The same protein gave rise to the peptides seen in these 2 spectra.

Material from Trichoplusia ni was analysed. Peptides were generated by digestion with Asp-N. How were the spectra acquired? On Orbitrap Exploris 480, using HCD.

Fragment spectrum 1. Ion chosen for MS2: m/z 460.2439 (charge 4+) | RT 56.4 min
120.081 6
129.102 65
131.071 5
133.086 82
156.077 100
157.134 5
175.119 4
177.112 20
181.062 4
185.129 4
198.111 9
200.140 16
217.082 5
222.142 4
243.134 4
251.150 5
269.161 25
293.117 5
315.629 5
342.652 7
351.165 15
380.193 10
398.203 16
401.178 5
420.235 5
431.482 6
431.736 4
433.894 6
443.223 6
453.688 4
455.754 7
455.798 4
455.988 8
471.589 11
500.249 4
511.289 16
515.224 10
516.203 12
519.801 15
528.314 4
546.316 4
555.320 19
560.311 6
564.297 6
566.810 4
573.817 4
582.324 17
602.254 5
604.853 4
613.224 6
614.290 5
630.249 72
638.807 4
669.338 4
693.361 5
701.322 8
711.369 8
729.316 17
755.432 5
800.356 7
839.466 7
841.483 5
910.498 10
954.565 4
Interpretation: DERDNVAKAKEALELH [high, 90%]
Ion assignments: 156.08 is y1 | 269.16 is y2 | 398.20 is y3 | 511.29 is y4 | 582.32 is y5 | 711.37 is y6 | 839.47 is y7 | 420.24 is y7(2+) | 910.50 is y8 | 455.75 is y8(2+) | 519.80 is y9(2+) | 555.32 is y10(2+) | 604.85 is y11(2+) | 431.48 is y15(4+) | 401.18 is b3 | 516.20 is b4 | 630.25 is b5 | 315.63 is b5(2+) | 729.32 is b6 | 800.36 is b7 | 500.25 is b9(2+) | 564.30 is b10(2+) | 443.22 is b12(3+) | 251.15 is y2-H2O | 380.19 is y3-H2O | 693.36 is y6-H2O | 546.32 is y10-H2O(2+) | 613.22 is b5-NH3 | 217.08 is a2 | 602.25 is a5 | 701.32 is a6 | 455.99 is precursor-NH3(4+) | 157.13 is AL-CO internal | 185.13 is AL internal | 200.14 is AK internal | 243.13 is LE internal | 515.22 is ERDN internal | 431.74 is y15(4+) 13C

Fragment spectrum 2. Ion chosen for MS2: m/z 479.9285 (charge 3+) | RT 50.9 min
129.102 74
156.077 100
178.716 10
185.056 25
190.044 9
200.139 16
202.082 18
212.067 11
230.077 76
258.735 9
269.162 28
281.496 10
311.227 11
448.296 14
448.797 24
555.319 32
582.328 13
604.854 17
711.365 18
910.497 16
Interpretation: DNVAKAKEALELH [very high, 99%]
Ion assignments: 156.08 is y1 | 269.16 is y2 | 582.33 is y5 | 711.37 is y6 | 910.50 is y8 | 555.32 is y10(2+) | 604.85 is y11(2+) | 230.08 is b2 | 212.07 is b2-H2O | 202.08 is a2 | 200.14 is AK internal

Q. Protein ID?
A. Dynein heavy chain, cytoplasmic (LOC113503403, A0A7E5WLB6).